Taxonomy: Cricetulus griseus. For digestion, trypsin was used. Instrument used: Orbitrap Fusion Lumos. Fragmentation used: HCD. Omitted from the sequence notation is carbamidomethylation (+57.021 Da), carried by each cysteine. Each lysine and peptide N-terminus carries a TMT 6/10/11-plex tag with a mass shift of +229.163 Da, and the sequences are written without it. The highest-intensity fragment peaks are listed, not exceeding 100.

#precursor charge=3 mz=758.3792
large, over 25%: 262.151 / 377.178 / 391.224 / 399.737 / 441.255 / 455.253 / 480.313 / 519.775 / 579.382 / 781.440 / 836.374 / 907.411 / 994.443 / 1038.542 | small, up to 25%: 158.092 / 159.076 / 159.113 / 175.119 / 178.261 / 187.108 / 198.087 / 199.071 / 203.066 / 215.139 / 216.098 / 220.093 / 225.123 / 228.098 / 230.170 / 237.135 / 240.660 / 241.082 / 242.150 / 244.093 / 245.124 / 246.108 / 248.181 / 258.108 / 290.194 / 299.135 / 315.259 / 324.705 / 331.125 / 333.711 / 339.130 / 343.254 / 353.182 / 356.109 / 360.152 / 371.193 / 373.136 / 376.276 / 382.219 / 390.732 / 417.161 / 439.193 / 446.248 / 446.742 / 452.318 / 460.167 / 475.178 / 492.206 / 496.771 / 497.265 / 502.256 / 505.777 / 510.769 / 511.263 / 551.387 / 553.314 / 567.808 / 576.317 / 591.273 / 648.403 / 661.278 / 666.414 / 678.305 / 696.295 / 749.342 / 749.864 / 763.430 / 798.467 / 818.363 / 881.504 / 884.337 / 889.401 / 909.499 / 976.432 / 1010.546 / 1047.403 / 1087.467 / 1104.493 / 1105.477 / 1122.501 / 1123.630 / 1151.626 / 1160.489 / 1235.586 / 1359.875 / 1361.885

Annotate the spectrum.
y1 +R (175.119); y2 +S (262.151); y3 +D (377.178); y4 +D (492.206); y5 +V (591.273); y6 +S (678.305); y7 +A (749.342); y8 +S (836.374); y9 +A (907.411); y10 +S (994.443); y11 +Q (1122.501); y12 +L (1235.586); b1 +I (343.254); b2 +H (480.313); b2^2+ (240.660); b3 +V (579.382); b3^2+ (290.194); b4 +S (666.414); b4^2+ (333.711); b5 +D (781.440); b5^2+ (391.224); b6 +Q (909.499); b6^2+ (455.253); b7 +E (1038.542); b7^2+ (519.775); b8 +L (1151.626); b8^2+ (576.317); y1-NH3 (158.092); y2-NH3 (245.124); y3-NH3 (360.152); y4-NH3 (475.178); y6-NH3 (661.278); y8-H2O (818.363); y9-H2O (889.401); y10-H2O (976.432); y11-H2O (1104.493); y11-NH3 (1105.477); b4-H2O (648.403); b4-H2O^2+ (324.705); b5-H2O (763.430); b5-H2O^2+ (382.219); b6-H2O^2+ (446.248); b6-NH3^2+ (446.742); b7-H2O^2+ (510.769); b7-NH3^2+ (511.263); b8-NH3^2+ (567.808); a1 (315.259); a2 (452.318); a3 (551.387); a6 (881.504); a7 (1010.546); a8 (1123.630); SA internal (159.076); VS-CO internal (159.113); VS internal (187.108); QS-H2O internal (198.087); SD internal (203.066); QS internal (216.098); SAS-H2O internal (228.098); HV internal (237.135); LQ internal (242.150); DQ internal (244.093); SAS internal (246.108); QE internal (258.108); SDQ internal (331.125); QEL-H2O internal (353.182); QEL internal (371.193); DQE internal (373.136); SVDD internal (417.161); HVSD internal (439.193); SDQE internal (460.167); intact tag (230.170)

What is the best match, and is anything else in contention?
IHVSDQELQSASASVDDSR
Conf.: very high, 99%

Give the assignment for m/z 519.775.
Peak at m/z 519.775, assigned b7^2+: the first 7 residues (IHVSDQE), charge 2+.

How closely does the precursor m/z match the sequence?
Referenced to the computed m/z of 758.3784, the error is +1.0 ppm.

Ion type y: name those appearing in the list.
y1, y2, y3, y4, y5, y6, y7, y8, y9, y10, y11 and y12.